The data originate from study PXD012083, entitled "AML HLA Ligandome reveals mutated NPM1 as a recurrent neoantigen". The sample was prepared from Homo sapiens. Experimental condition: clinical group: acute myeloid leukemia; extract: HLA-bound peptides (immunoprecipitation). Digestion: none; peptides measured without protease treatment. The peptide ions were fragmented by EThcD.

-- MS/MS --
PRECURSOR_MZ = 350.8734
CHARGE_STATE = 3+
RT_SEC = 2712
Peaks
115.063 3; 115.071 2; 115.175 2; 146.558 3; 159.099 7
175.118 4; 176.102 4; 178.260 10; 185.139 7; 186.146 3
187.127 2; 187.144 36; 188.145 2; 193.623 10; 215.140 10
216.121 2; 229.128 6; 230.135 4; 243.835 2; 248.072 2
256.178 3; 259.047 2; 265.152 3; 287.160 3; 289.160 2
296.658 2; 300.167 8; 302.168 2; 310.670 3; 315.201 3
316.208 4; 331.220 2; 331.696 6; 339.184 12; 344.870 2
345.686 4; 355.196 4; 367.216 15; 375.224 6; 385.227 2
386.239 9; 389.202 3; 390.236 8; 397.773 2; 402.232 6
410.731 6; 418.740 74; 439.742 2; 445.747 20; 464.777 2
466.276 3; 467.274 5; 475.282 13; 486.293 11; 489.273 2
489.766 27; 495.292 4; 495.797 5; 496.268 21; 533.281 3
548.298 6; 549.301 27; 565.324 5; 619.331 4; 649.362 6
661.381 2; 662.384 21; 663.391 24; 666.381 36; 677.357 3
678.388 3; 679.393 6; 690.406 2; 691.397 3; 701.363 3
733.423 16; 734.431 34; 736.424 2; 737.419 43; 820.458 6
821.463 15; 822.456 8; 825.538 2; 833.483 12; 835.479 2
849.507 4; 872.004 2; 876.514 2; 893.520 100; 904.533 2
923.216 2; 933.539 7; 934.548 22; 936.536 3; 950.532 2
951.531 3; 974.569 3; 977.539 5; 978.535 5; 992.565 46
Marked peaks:
893.520 c8
418.740 y7(2+)
737.419 c7
187.144 a2
666.381 c6
734.431 z6+H
549.301 z4
663.391 z5+H
934.548 z8+H
662.384 z5
733.423 z6
821.463 z7+H
367.216 z6(2+)
475.282 y8(2+)
486.293 b5
215.140 b2
193.623 z3(2+)
386.239 z3
390.236 c4
159.099 z1
933.539 z8
331.696 z5(2+)
548.298 y4-NH3
375.224 y6(2+)
410.731 z7(2+)
820.458 z7
467.274 z8(2+)
565.324 y4
316.208 z2+H
355.196 b4-H2O
175.118 y1
315.201 z2
466.276 y8-H2O(2+)
385.227 y3-NH3
661.381 y5-NH3
344.870 p-H2O(3+)
331.220 y2
302.168 b3
Match: TLSALYARR
Chance of being right: 99%
Runners-up: none found
Modifications: none
Formula: C46H79N15O13
Theoretical neutral mass: 1049.5982 Da
Error: +0.2 ppm
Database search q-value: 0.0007
Source protein: Bax inhibitor 1 (TMBIM6, P55061)
Protein's organism: Homo sapiens
Residues whose order the peaks leave open: none